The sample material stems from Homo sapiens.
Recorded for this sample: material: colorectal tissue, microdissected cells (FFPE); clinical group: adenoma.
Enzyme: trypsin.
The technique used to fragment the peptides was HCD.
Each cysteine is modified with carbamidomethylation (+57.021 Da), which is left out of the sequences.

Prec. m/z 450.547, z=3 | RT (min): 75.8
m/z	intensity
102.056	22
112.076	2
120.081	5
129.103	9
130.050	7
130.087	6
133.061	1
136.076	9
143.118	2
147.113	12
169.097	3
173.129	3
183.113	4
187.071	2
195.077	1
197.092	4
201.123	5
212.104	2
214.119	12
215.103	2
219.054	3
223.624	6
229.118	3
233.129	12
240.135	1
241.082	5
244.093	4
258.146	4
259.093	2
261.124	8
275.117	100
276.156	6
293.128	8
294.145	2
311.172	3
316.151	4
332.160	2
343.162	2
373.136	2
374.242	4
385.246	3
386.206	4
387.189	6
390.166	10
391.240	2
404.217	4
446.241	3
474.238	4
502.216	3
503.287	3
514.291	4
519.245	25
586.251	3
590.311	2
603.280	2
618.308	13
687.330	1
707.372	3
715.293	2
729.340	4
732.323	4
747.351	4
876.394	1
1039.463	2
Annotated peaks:
- 519.245: y4
- 102.056: imm E
- 618.308: y5
- 214.119: b2
- 147.113: y1
- 390.166: internal PYE
- 136.076: imm Y
- 129.103: y1-H2O
- 130.087: y1-NH3
- 276.156: y2
- 387.189: y3-NH3
- 747.351: y6
- 404.217: y3
- 732.323: b6
- 386.206: y3-H2O
- 729.340: y6-H2O
- 474.238: b4
- 258.146: y2-H2O
- 197.092: b2-NH3
- 311.172: b3
- 446.241: a4
- 502.216: y4-NH3
- 586.251: b5-NH3
- 603.280: b5
- 343.162: internal VDQ
- 373.136: internal DQE
- 294.145: b3-NH3
- 715.293: b6-NH3
- 1039.463: y8
- 876.394: y7
First choice: VNPYEEVDQEK, 99%
Explained intensity: 46%
Bonds covered: 9 of 10
Protein: Mitochondrial genome maintenance exonuclease 1 (MGME1, Q9BQP7)
Protein positions: 41-51
Stretches of unproven order: V1-N2